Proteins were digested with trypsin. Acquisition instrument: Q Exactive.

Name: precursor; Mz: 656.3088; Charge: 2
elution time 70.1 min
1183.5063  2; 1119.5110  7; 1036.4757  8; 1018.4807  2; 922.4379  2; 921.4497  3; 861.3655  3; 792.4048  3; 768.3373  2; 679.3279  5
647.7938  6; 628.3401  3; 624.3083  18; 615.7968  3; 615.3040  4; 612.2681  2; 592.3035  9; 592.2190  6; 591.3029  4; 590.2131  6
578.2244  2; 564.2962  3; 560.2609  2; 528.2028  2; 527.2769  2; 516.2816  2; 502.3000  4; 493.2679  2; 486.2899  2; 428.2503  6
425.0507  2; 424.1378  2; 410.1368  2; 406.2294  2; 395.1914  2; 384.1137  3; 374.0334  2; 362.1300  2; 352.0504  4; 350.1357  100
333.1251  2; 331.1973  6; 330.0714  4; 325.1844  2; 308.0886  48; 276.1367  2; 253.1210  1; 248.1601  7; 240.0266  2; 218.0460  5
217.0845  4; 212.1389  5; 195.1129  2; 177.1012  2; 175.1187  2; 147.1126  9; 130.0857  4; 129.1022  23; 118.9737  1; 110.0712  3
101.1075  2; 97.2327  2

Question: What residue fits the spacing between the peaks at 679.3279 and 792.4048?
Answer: gap=113.0769; residue=leucine or isoleucine (L/I); residue mass=113.0841

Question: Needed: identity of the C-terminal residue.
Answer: The residue is lysine (K).

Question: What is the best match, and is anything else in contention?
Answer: KM(+15.99)DEIDASSATK
Assignment confidence: near certain
Other possibilities: none in contention

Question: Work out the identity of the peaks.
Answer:
a1	101.11
y1-H2O	129.10
y1-NH3	130.09
y1	147.11
b2-CH4SO	212.14
y2	248.16
b2	276.14
y4	406.23
y6	564.30
prec-CH4SO²⁺	624.31
prec-NH3²⁺	647.79
y7	679.33
y8	792.40
y9	921.45
y10	1036.48
y11-CH4SO	1119.51
y11	1183.51